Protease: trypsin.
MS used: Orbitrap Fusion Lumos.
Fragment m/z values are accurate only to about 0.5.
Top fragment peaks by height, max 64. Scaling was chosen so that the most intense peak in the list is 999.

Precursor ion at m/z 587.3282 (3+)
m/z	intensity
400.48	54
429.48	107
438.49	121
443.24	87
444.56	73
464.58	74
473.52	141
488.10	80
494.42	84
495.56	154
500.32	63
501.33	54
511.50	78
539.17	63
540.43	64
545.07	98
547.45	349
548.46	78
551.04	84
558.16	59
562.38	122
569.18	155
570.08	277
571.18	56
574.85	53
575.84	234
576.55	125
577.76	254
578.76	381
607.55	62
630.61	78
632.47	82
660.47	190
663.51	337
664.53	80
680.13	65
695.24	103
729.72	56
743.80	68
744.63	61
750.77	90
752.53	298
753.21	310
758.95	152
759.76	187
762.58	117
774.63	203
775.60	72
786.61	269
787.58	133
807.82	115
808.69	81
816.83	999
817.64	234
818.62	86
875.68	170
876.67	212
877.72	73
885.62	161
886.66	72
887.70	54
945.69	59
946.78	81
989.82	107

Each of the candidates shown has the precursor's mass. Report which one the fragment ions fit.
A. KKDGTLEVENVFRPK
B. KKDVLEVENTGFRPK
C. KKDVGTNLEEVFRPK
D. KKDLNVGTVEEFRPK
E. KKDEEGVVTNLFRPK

Which one? E, KKDEEGVVTNLFRPK. Matched b and y ion counts: 12 for A, 9 for B, 11 for C, 8 for D and 19 for E.

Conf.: 0.99
Labelled peaks: y3+ (400.48), y7++ (438.49), y8++ (488.10), y4+ (547.45), y4+ 13C (548.46), b10++ (551.04), b11++ (607.55), y5+ (660.47), y12++ (695.24), y13++ (752.53), b13++ (758.95), y6+ (774.63), y6+ 13C (775.60), b7+ (786.61), b7+ 13C (787.58), b14++ or y14-H2O++ (807.82), y14++ (816.83), y7+ (875.68), b8+ (885.62), b8+ 13C (886.66)